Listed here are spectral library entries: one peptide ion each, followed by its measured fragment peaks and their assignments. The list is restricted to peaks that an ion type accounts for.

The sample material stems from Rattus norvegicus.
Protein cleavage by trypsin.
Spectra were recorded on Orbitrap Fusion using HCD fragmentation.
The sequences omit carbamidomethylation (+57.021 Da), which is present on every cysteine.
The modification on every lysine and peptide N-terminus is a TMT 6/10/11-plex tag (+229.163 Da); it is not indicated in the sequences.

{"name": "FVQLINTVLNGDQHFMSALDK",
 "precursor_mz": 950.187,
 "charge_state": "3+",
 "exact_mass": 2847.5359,
 "mzs": [120.081,228.134,230.170,285.135,349.244,376.276,377.239,476.307,491.303,604.366,675.424,689.455,717.451,762.456,830.534,893.496,944.579,1027.616,1040.568,1045.625,1126.681],
 "intensities": [20.7,8.1,100.0,7.8,11.4,70.3,20.2,15.4,12.3,48.0,11.6,8.1,52.7,12.0,23.8,17.6,11.9,9.5,10.7,10.4,7.4],
 "annotation": ["immonium F","internal VQ","tag ion","internal HF","a(1)","y(1)","b(1)","b(2)","y(2)","b(3)","y(4)","a(4)","b(4)","y(5)","b(5)","y(6)","b(6)","b(7)-H2O","y(7)","b(7)","b(8)-H2O"]}
Conf.: confident

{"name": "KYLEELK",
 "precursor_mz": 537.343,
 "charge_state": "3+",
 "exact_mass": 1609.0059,
 "mzs": [230.170,294.218,375.750,376.276,432.292,489.360,496.813,561.334,618.402,747.445,1023.591],
 "intensities": [100.0,16.3,16.2,55.8,12.4,19.8,23.0,25.4,12.9,17.0,12.5],
 "annotation": ["tag ion","b(1)^2+","b(2)^2+","y(1)","b(3)^2+","y(2)","b(4)^2+","b(5)^2+","y(3)","y(4)","y(6)"]}
Conf.: confident

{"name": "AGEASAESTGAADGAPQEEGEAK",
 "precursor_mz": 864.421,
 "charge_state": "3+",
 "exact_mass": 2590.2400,
 "mzs": [159.076,198.123,226.119,230.170,273.212,301.208,355.161,358.229,376.277,447.313,459.277,487.272,501.259,530.315,558.309,576.357,617.346,627.330,633.378,645.341,688.384,698.368,716.378,762.420,817.426,845.421,891.463,914.442,932.451,1002.497,1019.522,1090.521,1116.573,1161.557],
 "intensities": [14.5,18.7,53.0,89.6,14.2,19.3,25.6,14.3,65.5,89.3,16.3,66.6,12.4,16.0,58.5,12.6,14.5,48.4,79.1,84.4,24.6,14.4,100.0,42.2,24.4,83.7,42.7,17.2,25.3,23.9,13.2,25.0,74.2,20.7],
 "annotation": ["internal AS","internal PQ-CO","internal PQ","tag ion","a(1)","b(1)","internal PQE","b(2)","y(1)","y(2)","a(3)","b(3)","y(7)-H2O^2+","a(4)","b(4)","y(3)","a(5)","b(5)-H2O","y(4)","b(5)","a(6)","b(6)-H2O","b(6)","y(5)","a(7)","b(7)","y(6)","b(8)-H2O","b(8)","y(7)-NH3","y(7)","b(10)","y(8)","b(11)"]}
Conf.: confident